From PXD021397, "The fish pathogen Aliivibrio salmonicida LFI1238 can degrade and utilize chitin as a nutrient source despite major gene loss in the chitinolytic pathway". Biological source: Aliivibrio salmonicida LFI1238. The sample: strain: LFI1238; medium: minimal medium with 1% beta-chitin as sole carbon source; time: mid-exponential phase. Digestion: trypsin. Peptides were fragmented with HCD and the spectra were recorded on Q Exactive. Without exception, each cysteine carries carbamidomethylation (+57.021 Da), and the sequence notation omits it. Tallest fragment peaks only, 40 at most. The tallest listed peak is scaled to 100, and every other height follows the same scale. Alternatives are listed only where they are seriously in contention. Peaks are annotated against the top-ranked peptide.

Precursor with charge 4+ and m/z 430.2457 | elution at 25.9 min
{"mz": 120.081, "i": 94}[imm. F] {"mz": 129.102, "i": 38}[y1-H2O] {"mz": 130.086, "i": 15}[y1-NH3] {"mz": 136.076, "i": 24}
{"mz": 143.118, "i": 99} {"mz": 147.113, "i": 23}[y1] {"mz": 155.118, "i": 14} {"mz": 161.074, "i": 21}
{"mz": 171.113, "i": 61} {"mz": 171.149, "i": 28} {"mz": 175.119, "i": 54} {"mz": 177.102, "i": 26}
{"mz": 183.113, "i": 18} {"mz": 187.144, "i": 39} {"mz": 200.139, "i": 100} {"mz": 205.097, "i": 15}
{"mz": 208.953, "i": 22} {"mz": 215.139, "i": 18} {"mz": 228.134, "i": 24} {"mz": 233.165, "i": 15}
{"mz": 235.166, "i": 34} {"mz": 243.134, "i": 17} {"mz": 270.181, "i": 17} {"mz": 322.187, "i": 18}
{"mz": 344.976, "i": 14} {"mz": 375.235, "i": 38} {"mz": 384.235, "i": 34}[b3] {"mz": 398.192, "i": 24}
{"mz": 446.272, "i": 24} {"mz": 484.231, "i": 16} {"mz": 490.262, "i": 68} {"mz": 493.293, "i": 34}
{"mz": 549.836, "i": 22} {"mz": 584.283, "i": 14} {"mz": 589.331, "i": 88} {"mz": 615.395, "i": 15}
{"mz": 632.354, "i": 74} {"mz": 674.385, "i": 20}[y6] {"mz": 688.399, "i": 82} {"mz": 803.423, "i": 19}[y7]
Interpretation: LRNLTGFLEEGNKVK
How sure: fairly high
Other possibilities: none close
PTMs: none
Molecular formula: C76H128N22O23
Error: +0.8 ppm
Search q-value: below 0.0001
From protein: Translation initiation factor IF-3 (infC, B6EN33)
Protein's organism: Aliivibrio salmonicida